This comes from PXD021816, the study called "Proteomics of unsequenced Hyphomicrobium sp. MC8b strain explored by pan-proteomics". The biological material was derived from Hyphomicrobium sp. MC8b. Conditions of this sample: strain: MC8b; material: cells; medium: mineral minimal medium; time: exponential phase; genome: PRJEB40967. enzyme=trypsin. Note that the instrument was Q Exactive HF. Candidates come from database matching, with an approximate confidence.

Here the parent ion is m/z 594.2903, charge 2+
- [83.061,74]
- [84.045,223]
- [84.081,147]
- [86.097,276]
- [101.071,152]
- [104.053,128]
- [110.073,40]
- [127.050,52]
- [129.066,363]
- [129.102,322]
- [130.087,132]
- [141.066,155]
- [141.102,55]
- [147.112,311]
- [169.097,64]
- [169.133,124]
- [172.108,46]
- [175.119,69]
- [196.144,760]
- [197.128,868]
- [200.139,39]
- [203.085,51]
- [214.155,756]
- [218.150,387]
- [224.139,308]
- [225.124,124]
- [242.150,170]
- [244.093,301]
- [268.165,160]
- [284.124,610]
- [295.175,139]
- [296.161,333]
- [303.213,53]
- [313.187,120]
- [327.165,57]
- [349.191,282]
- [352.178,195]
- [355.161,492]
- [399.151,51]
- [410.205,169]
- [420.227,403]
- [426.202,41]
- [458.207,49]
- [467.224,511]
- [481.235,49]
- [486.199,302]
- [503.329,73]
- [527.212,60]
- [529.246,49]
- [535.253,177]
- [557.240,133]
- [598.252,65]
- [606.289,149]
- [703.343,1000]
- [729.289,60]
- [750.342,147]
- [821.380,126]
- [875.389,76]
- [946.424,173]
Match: QLAGDPADAMAK (0.99)
Modifications: none | Formula: C49H82N14O18S | Bonds covered: 9 of 11 | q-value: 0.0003 | Precursor neutral mass: 1186.566 Da | Stretches of unproven order: Q1-L2, G4-D5
Peak labels: 147.112 [y1 +K]; 218.150 [y2 +A]; 349.191 [y3 +M]; 420.227 [y4 +A]; 535.253 [y5 +D]; 606.289 [y6 +A]; 703.343 [y7 +P]; 352.178 [y7++]; 875.389 [y9 +GD]; 946.424 [y10 +A]; 242.150 [b2 +QL]; 313.187 [b3 +A]; 129.102 [y1-H2O]; 130.087 [y1-NH3]; 200.139 [y2-H2O]; 224.139 [b2-H2O]; 225.124 [b2-NH3]; 295.175 [b3-H2O]; 296.161 [b3-NH3]; 467.224 [b5-H2O]; 750.342 [b8-H2O]; 821.380 [b9-H2O]; 101.071 [a1]; 214.155 [a2]; 129.066 [AG internal]; 141.102 [PA-CO internal]; 169.097 [PA internal]; 203.085 [AM internal]; 244.093 [AGD internal]; 284.124 [DPA internal]; 355.161 [PADA internal]; 399.151 [DPAD internal]; 486.199 [PADAM internal]; 557.240 [PADAMA internal]; 84.045 [imm(Q-NH3)]; 84.081 [imm(K-NH3)]; 86.097 [imm(L/I)]; 104.053 [imm(M)]